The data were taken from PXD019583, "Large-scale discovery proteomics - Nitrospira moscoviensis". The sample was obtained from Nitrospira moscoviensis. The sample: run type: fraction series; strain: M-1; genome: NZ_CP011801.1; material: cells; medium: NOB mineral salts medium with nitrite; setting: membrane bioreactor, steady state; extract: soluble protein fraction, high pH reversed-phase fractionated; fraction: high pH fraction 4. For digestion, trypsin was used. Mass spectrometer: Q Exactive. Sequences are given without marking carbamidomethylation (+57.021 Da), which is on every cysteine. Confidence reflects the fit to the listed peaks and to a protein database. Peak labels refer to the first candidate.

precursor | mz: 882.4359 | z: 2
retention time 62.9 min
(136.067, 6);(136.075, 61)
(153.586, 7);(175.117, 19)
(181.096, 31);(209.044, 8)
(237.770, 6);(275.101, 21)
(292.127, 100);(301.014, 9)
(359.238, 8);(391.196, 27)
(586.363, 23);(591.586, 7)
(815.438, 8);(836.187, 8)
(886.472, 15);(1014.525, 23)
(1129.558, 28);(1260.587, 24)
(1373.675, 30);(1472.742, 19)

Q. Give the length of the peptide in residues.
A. It has 15 residues.

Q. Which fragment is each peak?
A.
292.127  b2
136.075  imm(Y)
1373.675  y12
1129.558  y10
391.196  b3
1260.587  y11
586.363  y5
1014.525  y9
275.101  b2-NH3
1472.742  y13
175.117  y1
886.472  y8
815.438  y7
359.238  y3

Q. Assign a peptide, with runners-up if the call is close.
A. YQVLMDQANDQVALR
How sure: 0.99

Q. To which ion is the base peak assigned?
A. The peak at m/z 292.127 comes from b2, that is, the first 2 residues (YQ), charge 1+.

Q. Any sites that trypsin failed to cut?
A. Zero missed sites.

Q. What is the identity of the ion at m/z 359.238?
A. The ion y3 gives the peak at m/z 359.238; it corresponds to the last 3 residues (ALR), charge 1+.

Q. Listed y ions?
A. y1, y3, y5, y7, y8, y9, y10, y11, y12 and y13.